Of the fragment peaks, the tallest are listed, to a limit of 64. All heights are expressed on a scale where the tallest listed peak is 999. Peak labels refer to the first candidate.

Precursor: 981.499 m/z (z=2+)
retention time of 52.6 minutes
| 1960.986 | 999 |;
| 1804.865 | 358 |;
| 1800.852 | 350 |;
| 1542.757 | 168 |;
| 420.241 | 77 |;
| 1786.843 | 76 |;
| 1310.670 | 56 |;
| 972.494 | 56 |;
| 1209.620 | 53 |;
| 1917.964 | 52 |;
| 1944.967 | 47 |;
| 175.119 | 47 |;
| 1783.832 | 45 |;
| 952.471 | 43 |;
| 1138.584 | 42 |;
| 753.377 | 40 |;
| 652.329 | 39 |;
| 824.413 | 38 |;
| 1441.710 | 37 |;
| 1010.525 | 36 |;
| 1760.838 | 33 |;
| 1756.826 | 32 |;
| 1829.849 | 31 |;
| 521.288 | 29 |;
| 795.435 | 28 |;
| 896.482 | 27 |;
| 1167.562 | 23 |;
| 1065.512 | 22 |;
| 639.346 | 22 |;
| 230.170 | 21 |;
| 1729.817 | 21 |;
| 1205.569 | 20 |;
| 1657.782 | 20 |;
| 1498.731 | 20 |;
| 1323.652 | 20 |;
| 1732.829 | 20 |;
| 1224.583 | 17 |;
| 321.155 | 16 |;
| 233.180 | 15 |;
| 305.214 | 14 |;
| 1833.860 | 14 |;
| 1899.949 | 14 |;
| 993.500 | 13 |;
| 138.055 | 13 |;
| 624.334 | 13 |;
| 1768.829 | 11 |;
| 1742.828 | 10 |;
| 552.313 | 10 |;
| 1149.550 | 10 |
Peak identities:
ion	m/z
y1	175.119
y4	552.313
y5	639.346
y7	795.435
y8	896.482
y9	1010.525
y10	1138.584
y11	1209.620
y12	1310.670
y13	1441.710
y14	1542.757
b1	420.241
b2	521.288
b3	652.329
b4	753.377
b5	824.413
b6	952.471
b8	1167.562
b9	1224.583
b10	1323.652
y2-NH3	321.155
y9-NH3	993.500
b8-H2O	1149.550
a3	624.334
p-H2O++	972.494
cleaved tag	305.214
Top candidate: (tmtpro)-DTMTAQNTGVSTLYR (0.99)
Calculated mass: 1960.9849 Da; Intensity explained: 30%; Cleavages seen: 12 of 14; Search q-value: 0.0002; Measured neutral mass: 1960.983 Da; Stretches of unproven order: T12-Y14

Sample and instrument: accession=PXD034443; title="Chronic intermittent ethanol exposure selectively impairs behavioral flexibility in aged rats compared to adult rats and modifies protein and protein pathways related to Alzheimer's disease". The sample was taken from Rattus norvegicus. Sample details: material: hippocampus; time: aged (70 weeks old at start); tmt mix: ethanol gavage and water gavage rats; fraction: 21. The protease here was trypsin. MS/MS acquired on Q Exactive HF.